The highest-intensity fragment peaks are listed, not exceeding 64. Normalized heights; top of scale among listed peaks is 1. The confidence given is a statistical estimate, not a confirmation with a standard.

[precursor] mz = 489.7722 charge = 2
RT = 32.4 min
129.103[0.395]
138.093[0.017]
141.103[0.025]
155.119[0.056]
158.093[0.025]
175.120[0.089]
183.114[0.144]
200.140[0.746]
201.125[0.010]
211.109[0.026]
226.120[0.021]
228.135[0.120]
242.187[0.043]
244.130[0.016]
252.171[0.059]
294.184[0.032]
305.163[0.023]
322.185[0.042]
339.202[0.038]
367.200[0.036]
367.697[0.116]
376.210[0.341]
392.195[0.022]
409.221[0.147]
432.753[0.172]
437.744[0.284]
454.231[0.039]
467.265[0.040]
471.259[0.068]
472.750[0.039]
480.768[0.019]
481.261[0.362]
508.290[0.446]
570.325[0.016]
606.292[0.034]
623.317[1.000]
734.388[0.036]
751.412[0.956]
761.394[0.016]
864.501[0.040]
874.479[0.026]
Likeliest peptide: NLKDVSFR, probability 0.99
Modified residues: none | Formula: C43H71N13O13 | Calculated monoisotopic mass: 977.5294 Da | Intensity explained: 81% | Backbone bonds with an ion: 7 of 7 | Source protein: DNA repair protein XRCC4 (XRCC4, Q13426) | Location: 100-107 | Protein's organism: Homo sapiens | Measured neutral mass: 977.530 Da
Ion assignments: y1-NH3 at 158.093; y1 at 175.120; a2 at 200.140; b2-NH3 at 211.109; b2 at 228.135; internal LK at 242.187; internal KD at 244.130; y2-NH3 at 305.163; y2 at 322.185; b3-NH3 at 339.202; y6-NH3++ at 367.697; y6++ at 376.210; y3-NH3 at 392.195; y3 at 409.221; y7++ at 432.753; b4-NH3 at 454.231; b4 at 471.259; precursor-H2O++ at 480.768; precursor-NH3++ at 481.261; y4 at 508.290; b5 at 570.325; y5-NH3 at 606.292; y5 at 623.317; y6-NH3 at 734.388; y6 at 751.412; y7 at 864.501

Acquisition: Taxonomy: Homo sapiens. Protein cleavage by trypsin. The experiment used HCD for fragmentation.